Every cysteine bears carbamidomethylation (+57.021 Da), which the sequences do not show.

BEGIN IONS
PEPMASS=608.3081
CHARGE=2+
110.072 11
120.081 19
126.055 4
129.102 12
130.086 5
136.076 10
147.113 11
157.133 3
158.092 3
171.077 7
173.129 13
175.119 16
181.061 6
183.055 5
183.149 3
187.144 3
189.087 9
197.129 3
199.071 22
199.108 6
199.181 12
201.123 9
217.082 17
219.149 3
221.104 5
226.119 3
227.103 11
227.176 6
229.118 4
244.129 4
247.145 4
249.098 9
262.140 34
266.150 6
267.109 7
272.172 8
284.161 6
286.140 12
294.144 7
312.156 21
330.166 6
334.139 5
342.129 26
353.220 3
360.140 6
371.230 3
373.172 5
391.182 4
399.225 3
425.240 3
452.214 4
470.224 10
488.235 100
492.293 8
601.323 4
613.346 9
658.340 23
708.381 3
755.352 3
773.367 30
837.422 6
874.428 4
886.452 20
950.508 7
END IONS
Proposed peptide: ESILN[Deamidated]GLPEDK [0.99]
Monoisotopic mass: 1214.6030 Da; Precursor error: -1.2 ppm; Matched intensity: 68%; Bonds covered: 9 of 10; Measured neutral mass: 1214.602 Da
Fragment ions: 129.102 is y1-H2O; 130.086 is y1-NH3; 147.113 is y1; 173.129 is internal SI-CO; 189.087 is a2; 199.071 is b2-H2O; 199.108 is internal PE-CO; 199.181 is internal IL-CO; 201.123 is internal SI; 217.082 is b2; 227.103 is internal PE; 227.176 is internal IL; 229.118 is internal LN[Deamidated]; 244.129 is y2-H2O; 262.140 is y2; 286.140 is internal LN[Deamidated]G; 312.156 is b3-H2O; 330.166 is b3; 342.129 is internal PED; 373.172 is y3-H2O; 391.182 is y3; 399.225 is internal ILN[Deamidated]G; 425.240 is b4-H2O; 470.224 is y4-H2O; 488.235 is y4; 601.323 is y5; 658.340 is y6; 755.352 is y7-H2O; 773.367 is y7; 886.452 is y8

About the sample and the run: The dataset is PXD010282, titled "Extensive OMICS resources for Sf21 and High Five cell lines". Species listed for the study: Spodoptera frugiperda and Trichoplusia ni. Recorded for this sample: strain: Sf21; material: cells; extract: tryptic peptides, high pH reversed-phase prefractionated; method: MaxQuant Andromeda peak list, HCD FTMS. Protein digestion was performed with trypsin. Where isotope peaks gave a fragment's charge, it was converted to its singly charged m/z.